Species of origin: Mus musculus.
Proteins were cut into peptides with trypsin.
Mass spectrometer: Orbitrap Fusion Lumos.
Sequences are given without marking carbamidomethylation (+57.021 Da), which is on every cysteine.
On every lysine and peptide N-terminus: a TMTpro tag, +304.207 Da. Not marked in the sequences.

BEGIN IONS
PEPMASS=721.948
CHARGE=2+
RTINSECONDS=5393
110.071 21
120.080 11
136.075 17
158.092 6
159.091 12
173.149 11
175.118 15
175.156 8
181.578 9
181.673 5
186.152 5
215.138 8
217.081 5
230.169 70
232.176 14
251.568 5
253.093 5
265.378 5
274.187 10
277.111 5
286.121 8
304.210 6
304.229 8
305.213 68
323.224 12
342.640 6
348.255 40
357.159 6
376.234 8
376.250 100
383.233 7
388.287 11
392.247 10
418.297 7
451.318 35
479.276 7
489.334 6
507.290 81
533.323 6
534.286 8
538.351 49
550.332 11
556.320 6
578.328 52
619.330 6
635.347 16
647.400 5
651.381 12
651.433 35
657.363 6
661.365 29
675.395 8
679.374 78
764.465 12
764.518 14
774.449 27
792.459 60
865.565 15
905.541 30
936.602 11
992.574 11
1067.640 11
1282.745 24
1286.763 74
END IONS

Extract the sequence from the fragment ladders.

Given a precursor m/z of 721.948 and a charge of 2+, the neutral mass equals 1441.881 Da.

y-ion series, C-terminus onward, starting at 19.018 (water plus a proton):
y1 451.318: +432.300 = K(+304.21)
y2 538.351: +87.033 = S
y3 651.433: +113.082 = L/I
y4 764.518: +113.085 = L/I
y5 865.565: +101.047 = T
y6 936.602: +71.037 = A
y7 1067.640: +131.038 = M
What remains between the final y ion and the whole peptide (MH+)? 375.25 = A with the terminal +304.21

b series read N-terminus first; origin at a proton (1.007):
b1 376.250: +375.243 = A with the terminal +304.21
b2 507.290: +131.040 = M
b3 578.328: +71.038 = A
b4 679.374: +101.046 = T
b5 792.459: +113.085 = L/I
b6 905.541: +113.082 = L/I
b7 992.574: +87.033 = S
Final b -> MH+ less water: 432.30 = K(+304.21)

The peptide AMATLLSK is the match, with a theoretical mass of 1441.882 Da. These steps cannot tell L from I.

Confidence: very high, 99%
Interpreted peaks: 215.138 TL internal, 305.213 tag ion, 348.255 a1, 376.250 b1, 451.318 y1, 507.290 b2, 538.351 y2, 550.332 a3, 578.328 b3, 651.381 a4, 651.433 y3, 661.365 b4-H2O, 679.374 b4, 764.465 a5, 764.518 y4, 774.449 b5-H2O, 792.459 b5, 865.565 y5, 905.541 b6, 936.602 y6, 992.574 b7, 1067.640 y7